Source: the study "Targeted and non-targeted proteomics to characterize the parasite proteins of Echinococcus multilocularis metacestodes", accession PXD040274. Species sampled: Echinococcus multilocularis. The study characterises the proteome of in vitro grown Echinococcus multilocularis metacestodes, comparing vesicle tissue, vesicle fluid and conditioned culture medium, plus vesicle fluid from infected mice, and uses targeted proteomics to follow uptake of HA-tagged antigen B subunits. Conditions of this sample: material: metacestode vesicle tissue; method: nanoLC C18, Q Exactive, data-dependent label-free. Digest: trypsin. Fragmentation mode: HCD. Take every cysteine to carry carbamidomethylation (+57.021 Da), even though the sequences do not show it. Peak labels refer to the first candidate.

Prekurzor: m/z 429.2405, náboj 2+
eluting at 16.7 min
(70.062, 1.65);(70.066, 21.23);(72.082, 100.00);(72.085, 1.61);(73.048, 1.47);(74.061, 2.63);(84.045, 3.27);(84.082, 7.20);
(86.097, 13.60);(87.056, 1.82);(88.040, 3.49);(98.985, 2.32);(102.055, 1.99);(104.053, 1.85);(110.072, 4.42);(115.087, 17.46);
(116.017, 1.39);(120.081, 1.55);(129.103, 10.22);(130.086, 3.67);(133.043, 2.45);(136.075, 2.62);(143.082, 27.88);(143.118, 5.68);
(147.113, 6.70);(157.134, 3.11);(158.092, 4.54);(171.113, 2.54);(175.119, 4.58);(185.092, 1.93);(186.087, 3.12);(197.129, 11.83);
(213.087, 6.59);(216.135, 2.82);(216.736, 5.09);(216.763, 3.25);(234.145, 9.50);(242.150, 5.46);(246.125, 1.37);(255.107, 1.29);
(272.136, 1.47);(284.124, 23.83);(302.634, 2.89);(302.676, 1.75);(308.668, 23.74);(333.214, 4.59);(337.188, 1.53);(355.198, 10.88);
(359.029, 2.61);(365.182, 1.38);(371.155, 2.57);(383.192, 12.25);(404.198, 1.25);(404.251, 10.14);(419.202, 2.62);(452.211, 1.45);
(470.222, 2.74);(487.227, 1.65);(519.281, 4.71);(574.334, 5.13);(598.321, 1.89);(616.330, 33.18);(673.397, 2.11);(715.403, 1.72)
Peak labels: {"147.11": "y1", "234.15": "y2", "333.21": "y3", "404.25": "y4", "519.28": "y5", "616.33": "y6", "308.67": "y6²⁺", "715.40": "y7", "143.08": "b2", "242.15": "b3", "129.10": "y1-H2O", "130.09": "y1-NH3", "216.14": "y2-H2O", "598.32": "y6-H2O", "115.09": "a2", "143.12": "internal AV-CO", "171.11": "internal AV", "185.09": "internal PD-CO", "197.13": "internal VP", "213.09": "internal PD", "284.12": "internal PDA", "383.19": "internal AVPD", "470.22": "internal PDAVS", "70.07": "imm P", "72.08": "imm V", "84.08": "imm K-NH3", "88.04": "imm D"}
Best hit: AAVPDAVSK
How sure: very high, 99%
Modified residues: none | Chemical formula: C37H64N10O13 | Mass error: +1.2 ppm | Bond coverage: 7 of 8 | Protein: Sodium/potassium-transporting ATPase subunit alpha (EmuJ_000342600, A0A068Y2K7) | Position in protein: 599-607 | Taxon: Echinococcus multilocularis | Measured neutral mass: 856.466 Da | Order taken from the database: none